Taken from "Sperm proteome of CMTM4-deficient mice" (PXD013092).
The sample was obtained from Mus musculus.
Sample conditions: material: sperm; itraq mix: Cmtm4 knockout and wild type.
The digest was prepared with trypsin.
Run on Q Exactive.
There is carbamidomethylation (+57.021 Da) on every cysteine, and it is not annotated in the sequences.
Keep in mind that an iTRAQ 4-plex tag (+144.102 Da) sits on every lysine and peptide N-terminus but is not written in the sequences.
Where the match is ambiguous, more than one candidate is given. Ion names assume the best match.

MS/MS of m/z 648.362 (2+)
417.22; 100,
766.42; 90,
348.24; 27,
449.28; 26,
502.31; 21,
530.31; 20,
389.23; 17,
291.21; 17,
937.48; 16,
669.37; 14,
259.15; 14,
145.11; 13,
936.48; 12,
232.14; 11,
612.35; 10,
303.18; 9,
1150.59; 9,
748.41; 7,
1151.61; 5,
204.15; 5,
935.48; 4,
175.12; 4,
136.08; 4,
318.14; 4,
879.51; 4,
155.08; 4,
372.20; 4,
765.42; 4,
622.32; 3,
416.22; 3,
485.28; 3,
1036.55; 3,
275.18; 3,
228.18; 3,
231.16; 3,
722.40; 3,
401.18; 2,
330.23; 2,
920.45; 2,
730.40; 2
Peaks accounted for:
- 136.08: imm(Y)
- 145.11: intact tag
- 155.08: internal PG
- 204.15: a1
- 232.14: b1
- 275.18: a2
- 291.21: y1
- 303.18: b2
- 318.14: internal PGY
- 330.23: y2-H2O
- 348.24: y2
- 389.23: a3
- 417.22: b3
- 449.28: y3
- 502.31: a4
- 530.31: b4
- 612.35: y4
- 669.37: y5
- 748.41: y6-H2O
- 766.42: y6
- 879.51: y7
Candidate: SANIPGYTGK
Confidence: 0.99
Lower-ranked matches: n/a
Mods: only the fixed ones
Molecular formula: C52[13C]6H94N14[15N]2O17
Cleavages seen: 9 of 9
From protein: Protein SPMIP7 (Spmip7, Q5NC83)
Organism: Mus musculus
Precursor neutral mass: 1294.709 Da
Order not fixed by the main ion series: none